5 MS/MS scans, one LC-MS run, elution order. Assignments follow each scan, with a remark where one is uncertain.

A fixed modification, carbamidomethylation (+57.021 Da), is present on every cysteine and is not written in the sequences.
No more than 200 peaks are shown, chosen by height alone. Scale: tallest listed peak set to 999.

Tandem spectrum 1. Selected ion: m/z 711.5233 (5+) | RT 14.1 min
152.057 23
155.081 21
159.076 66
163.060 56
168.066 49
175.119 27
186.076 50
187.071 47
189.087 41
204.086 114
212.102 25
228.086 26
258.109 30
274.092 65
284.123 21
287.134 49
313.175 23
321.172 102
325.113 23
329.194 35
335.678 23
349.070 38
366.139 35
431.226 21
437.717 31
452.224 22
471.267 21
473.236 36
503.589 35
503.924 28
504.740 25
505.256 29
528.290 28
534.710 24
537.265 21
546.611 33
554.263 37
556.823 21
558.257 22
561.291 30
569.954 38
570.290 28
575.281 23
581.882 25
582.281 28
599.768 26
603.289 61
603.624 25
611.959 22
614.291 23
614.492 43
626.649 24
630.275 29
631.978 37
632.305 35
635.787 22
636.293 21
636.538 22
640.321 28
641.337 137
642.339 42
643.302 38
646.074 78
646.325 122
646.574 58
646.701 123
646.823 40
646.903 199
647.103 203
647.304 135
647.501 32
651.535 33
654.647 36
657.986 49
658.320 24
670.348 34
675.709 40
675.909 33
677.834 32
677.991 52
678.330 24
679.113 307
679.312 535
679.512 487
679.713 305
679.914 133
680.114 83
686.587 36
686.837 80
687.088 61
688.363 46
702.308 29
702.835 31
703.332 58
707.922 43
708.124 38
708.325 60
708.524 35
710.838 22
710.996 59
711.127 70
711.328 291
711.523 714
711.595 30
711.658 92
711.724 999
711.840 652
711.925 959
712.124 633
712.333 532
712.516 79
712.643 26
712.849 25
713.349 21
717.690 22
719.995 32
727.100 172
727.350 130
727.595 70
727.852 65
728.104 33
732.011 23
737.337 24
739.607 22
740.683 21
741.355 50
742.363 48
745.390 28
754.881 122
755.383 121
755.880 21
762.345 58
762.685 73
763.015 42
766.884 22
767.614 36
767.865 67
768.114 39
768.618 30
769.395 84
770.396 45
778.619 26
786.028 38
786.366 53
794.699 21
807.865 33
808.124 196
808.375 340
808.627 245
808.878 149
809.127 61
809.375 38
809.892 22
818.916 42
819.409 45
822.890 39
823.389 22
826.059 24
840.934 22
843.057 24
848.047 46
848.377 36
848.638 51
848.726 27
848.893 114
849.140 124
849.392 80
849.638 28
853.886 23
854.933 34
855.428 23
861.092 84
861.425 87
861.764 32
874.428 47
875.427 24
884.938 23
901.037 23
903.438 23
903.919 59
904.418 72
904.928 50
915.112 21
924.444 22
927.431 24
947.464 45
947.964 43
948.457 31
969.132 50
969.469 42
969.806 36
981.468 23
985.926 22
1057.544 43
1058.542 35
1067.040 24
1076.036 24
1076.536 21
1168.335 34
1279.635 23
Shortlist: unidentified

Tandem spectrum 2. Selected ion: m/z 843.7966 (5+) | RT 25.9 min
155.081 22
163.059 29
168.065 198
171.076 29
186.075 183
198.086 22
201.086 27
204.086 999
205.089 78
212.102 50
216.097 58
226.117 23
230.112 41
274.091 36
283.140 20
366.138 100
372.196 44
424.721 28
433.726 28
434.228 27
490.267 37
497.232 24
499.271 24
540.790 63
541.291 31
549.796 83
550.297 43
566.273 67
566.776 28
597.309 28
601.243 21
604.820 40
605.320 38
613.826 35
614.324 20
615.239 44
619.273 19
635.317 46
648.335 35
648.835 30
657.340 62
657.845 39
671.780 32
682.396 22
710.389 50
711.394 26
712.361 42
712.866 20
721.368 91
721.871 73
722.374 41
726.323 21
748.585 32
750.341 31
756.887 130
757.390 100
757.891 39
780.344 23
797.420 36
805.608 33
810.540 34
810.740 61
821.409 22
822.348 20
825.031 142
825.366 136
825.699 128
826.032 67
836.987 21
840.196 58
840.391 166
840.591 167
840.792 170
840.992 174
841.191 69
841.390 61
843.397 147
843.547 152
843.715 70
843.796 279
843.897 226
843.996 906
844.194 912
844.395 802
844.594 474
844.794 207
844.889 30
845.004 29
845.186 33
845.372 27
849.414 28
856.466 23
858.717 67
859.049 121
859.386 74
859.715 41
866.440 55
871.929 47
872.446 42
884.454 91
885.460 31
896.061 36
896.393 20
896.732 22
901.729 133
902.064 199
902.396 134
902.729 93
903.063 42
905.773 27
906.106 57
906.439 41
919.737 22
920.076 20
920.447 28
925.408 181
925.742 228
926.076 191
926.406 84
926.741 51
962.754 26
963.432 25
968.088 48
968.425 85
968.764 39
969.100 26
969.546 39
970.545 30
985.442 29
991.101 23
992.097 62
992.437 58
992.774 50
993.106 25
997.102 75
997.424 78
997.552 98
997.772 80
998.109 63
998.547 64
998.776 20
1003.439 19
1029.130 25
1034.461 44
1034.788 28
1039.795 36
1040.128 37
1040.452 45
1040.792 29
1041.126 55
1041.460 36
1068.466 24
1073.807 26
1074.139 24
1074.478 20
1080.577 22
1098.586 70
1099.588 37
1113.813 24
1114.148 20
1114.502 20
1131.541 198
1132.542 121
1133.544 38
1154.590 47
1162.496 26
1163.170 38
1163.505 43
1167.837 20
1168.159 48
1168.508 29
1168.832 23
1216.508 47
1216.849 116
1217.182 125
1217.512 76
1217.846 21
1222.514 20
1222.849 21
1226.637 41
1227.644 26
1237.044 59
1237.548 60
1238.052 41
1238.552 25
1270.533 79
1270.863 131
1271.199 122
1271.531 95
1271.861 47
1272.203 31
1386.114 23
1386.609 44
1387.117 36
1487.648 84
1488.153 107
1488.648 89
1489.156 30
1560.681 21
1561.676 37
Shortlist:
1) NTRPQISSLTQSQAETPSGDM[+15.9949]HQHEGHIPNAVDSCLQK	very high, 98%
Peak identities: 844.194 = precursor(5+) 13C2, 843.996 = precursor(5+) 13C, 844.395 = precursor(5+) 13C3, 843.796 = precursor(5+), 925.742 = y25(3+) 13C, 902.064 = y24(3+) 13C, 1131.541 = y10, 926.076 = y25(3+) 13C2, 925.408 = y25(3+), 840.992 = precursor-NH3(5+) 13C3, 840.792 = precursor-NH3(5+) 13C2, 840.591 = precursor-NH3(5+) 13C, 840.391 = precursor-NH3(5+), 825.031 = y22(3+), 825.366 = y22(3+) 13C, 902.396 = y24(3+) 13C2, 901.729 = y24(3+), 756.887 = b14(2+), 825.699 = y22(3+) 13C2, 1132.542 = y10 13C, 859.049 = y23(3+) 13C, 757.390 = b14(2+) 13C, 902.729 = y24(3+) 13C3, 721.368 = b13(2+), 884.454 = b8, 968.425 = y26(3+) 13C, 926.406 = y25(3+) 13C3, 549.796 = b10(2+), 997.102 = y27(3+), 859.386 = y23(3+) 13C2, 721.871 = b13(2+) 13C, 1098.586 = b10, 826.032 = y22(3+) 13C3, 858.717 = y23(3+), 566.273 = y10(2+), 540.790 = b10-H2O(2+), 657.340 = b12(2+), 1237.548 = y22(2+) 13C, 1237.044 = y22(2+), 840.196 = precursor-H2O(5+), 216.097 = b2, 866.440 = b8-H2O, 212.102 = PN internal, 710.389 = b6, 968.088 = y26(3+), 871.929 = b16(2+), 635.317 = y5, 372.196 = b3, 550.297 = b10(2+) 13C, 712.361 = b13-H2O(2+), 230.112 = TQ internal, 859.715 = y23(3+) 13C3, 1238.052 = y22(2+) 13C2, 1226.637 = b11, 722.374 = b13(2+) 13C2, 604.820 = b11-H2O(2+), 657.845 = b12(2+) 13C, 968.764 = y26(3+) 13C2, 757.891 = b14(2+) 13C2, 605.320 = b11-H2O(2+) 13C, 1133.544 = y10 13C2, 490.267 = b9-H2O(2+), 1099.588 = b10 13C, 1040.128 = y28(3+) 13C, 1039.795 = y28(3+), 797.420 = b7, 648.335 = b12-H2O(2+), 613.826 = b11(2+), 541.291 = b10-H2O(2+) 13C, 750.341 = y6, 885.460 = b8 13C, 648.835 = b12-H2O(2+) 13C, 433.726 = b8-H2O(2+), 597.309 = b5, 920.447 = y8, 849.414 = y7, 566.776 = y10(2+) 13C, 201.086 = AE internal, 434.228 = b8-H2O(2+) 13C, 969.100 = y26(3+) 13C3, 711.394 = b6 13C, 1227.644 = b11 13C, 1238.552 = y22(2+) 13C3, 499.271 = b9(2+), 497.232 = PNAVD internal, 226.117 = PQ internal, 991.101 = b27(3+), 198.086 = b2-H2O, 821.409 = b15(2+), 682.396 = a6, 1080.577 = b10-H2O, 1114.502 = y10-NH3, 283.140 = PNA internal, 614.324 = b11(2+) 13C, 712.866 = b13-H2O(2+) 13C

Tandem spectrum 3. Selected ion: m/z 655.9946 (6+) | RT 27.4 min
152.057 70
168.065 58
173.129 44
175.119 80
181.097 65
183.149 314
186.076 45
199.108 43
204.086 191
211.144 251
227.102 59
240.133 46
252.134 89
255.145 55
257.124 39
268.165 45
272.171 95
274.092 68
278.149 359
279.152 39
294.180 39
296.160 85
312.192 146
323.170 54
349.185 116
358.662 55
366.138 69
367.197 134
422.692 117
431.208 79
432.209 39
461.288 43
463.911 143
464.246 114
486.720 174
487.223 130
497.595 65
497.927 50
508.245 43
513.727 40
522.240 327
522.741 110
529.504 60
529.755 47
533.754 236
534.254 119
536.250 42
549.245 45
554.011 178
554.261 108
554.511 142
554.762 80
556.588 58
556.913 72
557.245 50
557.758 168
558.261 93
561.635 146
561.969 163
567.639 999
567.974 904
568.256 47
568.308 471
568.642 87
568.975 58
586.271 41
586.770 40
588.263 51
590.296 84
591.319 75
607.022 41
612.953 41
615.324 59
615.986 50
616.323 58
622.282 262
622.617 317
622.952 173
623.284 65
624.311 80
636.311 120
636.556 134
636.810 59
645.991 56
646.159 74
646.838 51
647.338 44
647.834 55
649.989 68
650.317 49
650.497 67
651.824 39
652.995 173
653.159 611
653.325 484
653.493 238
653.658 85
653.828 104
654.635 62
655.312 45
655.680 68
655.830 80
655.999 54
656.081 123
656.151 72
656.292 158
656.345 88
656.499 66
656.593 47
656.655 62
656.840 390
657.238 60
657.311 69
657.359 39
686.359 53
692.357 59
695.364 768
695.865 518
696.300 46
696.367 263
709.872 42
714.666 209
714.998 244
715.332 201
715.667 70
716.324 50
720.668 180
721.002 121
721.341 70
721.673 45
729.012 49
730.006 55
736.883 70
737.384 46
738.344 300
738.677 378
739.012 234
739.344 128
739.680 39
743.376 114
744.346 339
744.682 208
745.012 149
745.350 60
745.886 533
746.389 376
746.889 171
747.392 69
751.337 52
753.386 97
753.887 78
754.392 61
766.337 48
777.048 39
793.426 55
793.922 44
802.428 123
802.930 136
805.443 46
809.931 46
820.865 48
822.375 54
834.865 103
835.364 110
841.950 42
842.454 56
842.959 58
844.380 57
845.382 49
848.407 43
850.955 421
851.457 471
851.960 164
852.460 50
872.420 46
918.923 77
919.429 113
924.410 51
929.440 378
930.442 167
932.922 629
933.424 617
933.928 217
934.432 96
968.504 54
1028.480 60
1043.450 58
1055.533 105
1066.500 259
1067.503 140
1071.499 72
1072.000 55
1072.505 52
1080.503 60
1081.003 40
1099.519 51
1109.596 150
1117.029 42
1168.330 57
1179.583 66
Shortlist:
1) GQHHQQQQAAGGSESHPVPPTAPLTPLLHGEGASQQPR	very high, 99%
Peak identities: 567.639 = y16(3+), 567.974 = y16(3+) 13C, 695.364 = y13(2+), 932.922 = b18(2+), 933.424 = b18(2+) 13C, 653.159 = precursor-NH3(6+), 745.886 = y14(2+), 695.865 = y13(2+) 13C, 653.325 = precursor-NH3(6+) 13C, 851.457 = y16(2+) 13C, 568.308 = y16(3+) 13C2, 850.955 = y16(2+), 929.440 = y9, 746.389 = y14(2+) 13C, 278.149 = PPT-H2O internal, 744.346 = b22(3+), 522.240 = b9(2+), 622.617 = b18(3+) 13C, 183.149 = PL-CO internal, 696.367 = y13(2+) 13C2, 622.282 = b18(3+), 1066.500 = y10, 211.144 = PL internal, 653.493 = precursor-NH3(6+) 13C2, 533.754 = y10(2+), 933.928 = b18(2+) 13C2, 744.682 = b22(3+) 13C, 720.668 = b21(3+), 486.720 = b8(2+), 652.995 = precursor-H2O(6+), 622.952 = b18(3+) 13C2, 746.889 = y14(2+) 13C2, 557.758 = b10(2+), 930.442 = y9 13C, 851.960 = y16(2+) 13C2, 745.012 = b22(3+) 13C2, 312.192 = PLT internal, 463.911 = y13(3+), 1067.503 = y10 13C, 802.930 = y15(2+) 13C, 367.197 = PPTA internal, 487.223 = b8(2+) 13C, 802.428 = y15(2+), 721.002 = b21(3+) 13C, 534.254 = y10(2+) 13C, 422.692 = b7(2+), 743.376 = y7, 464.246 = PPTAP internal, 835.364 = b16(2+) 13C, 522.741 = b9(2+) 13C, 834.865 = b16(2+), 934.432 = b18(2+) 13C3, 272.171 = y2, 558.261 = b10(2+) 13C, 568.642 = y16(3+) 13C3, 653.658 = precursor-NH3(6+) 13C3, 296.160 = PPT internal, 590.296 = y11(2+), 175.119 = y1, 591.319 = y17(3+), 1071.499 = b21-H2O(2+), 556.913 = b16(3+), 736.883 = y14-H2O(2+), 721.341 = b21(3+) 13C2, 747.392 = y14(2+) 13C3, 1179.583 = y11, 497.595 = y14(3+), 623.284 = b18(3+) 13C3, 181.097 = PT-H2O internal, 745.350 = b22(3+) 13C3, 1080.503 = b21(2+), 615.324 = y5, 842.959 = y16-H2O(2+) 13C2, 844.380 = b7, 842.454 = y16-H2O(2+) 13C, 255.145 = y2-NH3, 793.426 = y15-H2O(2+), 1072.000 = b21-H2O(2+) 13C, 358.662 = b6(2+), 647.834 = y12(2+) 13C2, 686.359 = y6, 1072.505 = b21-H2O(2+) 13C2, 588.263 = b5, 646.838 = y12(2+), 924.410 = b18-NH3(2+), 497.927 = y14(3+) 13C, 852.460 = y16(2+) 13C3, 557.245 = b16(3+) 13C, 716.324 = b6, 845.382 = b7 13C, 766.337 = b15(2+), 737.384 = y14-H2O(2+) 13C, 872.420 = y8, 549.245 = b10-NH3(2+), 721.673 = b21(3+) 13C3, 793.922 = y15-H2O(2+) 13C, 647.338 = y12(2+) 13C, 199.108 = PT internal, 461.288 = PLLH internal, 841.950 = y16-H2O(2+), 586.271 = b11(2+), 586.770 = b11(2+) 13C, 513.727 = b9-NH3(2+), 1081.003 = b21(2+) 13C, 279.152 = PPT-H2O internal 13C, 257.124 = QQ internal, 294.180 = PVP internal

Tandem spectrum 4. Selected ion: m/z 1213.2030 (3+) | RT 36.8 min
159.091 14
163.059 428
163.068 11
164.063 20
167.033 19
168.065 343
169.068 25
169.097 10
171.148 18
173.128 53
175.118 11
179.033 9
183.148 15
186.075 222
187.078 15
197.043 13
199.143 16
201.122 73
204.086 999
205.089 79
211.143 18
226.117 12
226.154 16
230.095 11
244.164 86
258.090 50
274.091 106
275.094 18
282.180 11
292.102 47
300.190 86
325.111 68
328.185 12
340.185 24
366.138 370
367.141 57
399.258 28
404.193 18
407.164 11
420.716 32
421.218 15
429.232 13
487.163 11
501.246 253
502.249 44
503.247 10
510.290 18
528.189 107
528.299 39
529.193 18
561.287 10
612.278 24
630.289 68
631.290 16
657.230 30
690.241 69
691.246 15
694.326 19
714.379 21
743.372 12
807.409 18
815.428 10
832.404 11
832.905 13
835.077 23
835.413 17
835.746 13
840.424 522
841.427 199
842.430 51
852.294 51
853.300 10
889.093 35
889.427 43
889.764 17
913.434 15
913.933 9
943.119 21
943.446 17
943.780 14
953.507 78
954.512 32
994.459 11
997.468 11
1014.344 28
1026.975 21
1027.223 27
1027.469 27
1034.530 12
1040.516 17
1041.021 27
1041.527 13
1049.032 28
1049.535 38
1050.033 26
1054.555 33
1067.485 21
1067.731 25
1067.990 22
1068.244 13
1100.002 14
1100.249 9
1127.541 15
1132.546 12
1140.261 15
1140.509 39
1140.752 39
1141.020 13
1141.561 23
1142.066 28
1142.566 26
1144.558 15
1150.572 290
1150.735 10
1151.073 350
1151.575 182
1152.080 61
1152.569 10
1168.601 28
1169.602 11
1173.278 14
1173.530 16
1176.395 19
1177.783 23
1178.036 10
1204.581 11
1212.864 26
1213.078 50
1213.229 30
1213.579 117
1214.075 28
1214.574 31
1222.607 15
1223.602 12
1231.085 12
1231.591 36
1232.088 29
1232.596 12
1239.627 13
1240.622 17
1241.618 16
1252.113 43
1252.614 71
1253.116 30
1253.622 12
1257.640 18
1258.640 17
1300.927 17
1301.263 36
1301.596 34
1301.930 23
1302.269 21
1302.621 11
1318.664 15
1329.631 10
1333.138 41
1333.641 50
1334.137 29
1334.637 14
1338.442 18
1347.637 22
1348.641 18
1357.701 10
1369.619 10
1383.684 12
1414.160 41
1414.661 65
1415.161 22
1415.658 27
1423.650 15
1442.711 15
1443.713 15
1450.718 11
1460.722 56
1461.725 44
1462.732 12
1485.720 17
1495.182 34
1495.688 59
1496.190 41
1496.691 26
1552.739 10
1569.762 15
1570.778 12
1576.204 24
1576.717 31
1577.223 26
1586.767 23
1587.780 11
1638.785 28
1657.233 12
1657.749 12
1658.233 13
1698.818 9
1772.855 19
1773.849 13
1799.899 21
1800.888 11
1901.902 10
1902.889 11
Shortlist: unassigned

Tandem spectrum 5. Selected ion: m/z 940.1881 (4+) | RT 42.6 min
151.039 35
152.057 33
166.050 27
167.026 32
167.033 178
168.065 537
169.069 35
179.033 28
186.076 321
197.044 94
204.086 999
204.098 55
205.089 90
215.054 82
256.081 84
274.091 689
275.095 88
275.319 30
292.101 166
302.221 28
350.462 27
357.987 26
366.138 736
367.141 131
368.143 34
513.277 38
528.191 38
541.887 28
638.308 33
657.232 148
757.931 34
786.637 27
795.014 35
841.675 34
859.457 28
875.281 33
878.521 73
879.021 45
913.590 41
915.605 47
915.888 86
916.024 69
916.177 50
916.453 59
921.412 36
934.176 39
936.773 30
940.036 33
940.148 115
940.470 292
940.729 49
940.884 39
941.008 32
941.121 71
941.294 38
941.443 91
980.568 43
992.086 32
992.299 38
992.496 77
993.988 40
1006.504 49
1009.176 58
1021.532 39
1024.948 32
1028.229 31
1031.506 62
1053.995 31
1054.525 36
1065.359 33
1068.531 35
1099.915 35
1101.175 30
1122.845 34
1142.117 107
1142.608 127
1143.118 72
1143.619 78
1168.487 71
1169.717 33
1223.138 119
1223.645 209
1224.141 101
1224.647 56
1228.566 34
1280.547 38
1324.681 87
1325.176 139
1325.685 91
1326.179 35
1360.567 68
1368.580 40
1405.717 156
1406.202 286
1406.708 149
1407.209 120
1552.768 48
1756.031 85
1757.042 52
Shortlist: not identified

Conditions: Enzyme used for proteolysis: trypsin. Fragmented using HCD.